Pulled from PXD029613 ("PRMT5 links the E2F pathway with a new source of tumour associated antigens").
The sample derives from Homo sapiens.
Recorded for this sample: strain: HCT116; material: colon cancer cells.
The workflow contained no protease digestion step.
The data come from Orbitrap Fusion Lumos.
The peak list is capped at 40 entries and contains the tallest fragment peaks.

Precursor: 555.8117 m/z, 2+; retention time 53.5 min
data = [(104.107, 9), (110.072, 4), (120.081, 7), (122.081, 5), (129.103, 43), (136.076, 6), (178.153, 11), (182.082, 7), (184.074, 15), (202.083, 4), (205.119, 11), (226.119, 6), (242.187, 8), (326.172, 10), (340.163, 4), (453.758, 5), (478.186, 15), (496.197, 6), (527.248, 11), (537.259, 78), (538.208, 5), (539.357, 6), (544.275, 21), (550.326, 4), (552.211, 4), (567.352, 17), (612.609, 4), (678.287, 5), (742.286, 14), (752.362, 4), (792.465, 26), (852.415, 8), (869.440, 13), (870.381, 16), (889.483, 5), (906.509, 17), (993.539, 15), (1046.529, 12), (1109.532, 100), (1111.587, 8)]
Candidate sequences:
* KLPDLPQNSV [0.99]
Modified residues: none; Molecular formula: C49H83N13O16; Precursor error: +0.7 ppm; Cleavages seen: 5 of 9; Protein's organism: Homo sapiens; Stretches of unproven order: K1-L2, P3-L5, P6-Q7
Annotation: 205.119 [y2], 544.275 [y5], 869.440 [y8], 242.187 [b2], 567.352 [b5], 792.465 [b7], 906.509 [b8], 453.758 [b8(2+)], 993.539 [b9], 527.248 [y5-NH3], 852.415 [y8-NH3], 550.326 [b5-NH3], 889.483 [b8-NH3], 539.357 [a5], 326.172 [internal-LPD], 340.163 [internal-PQN]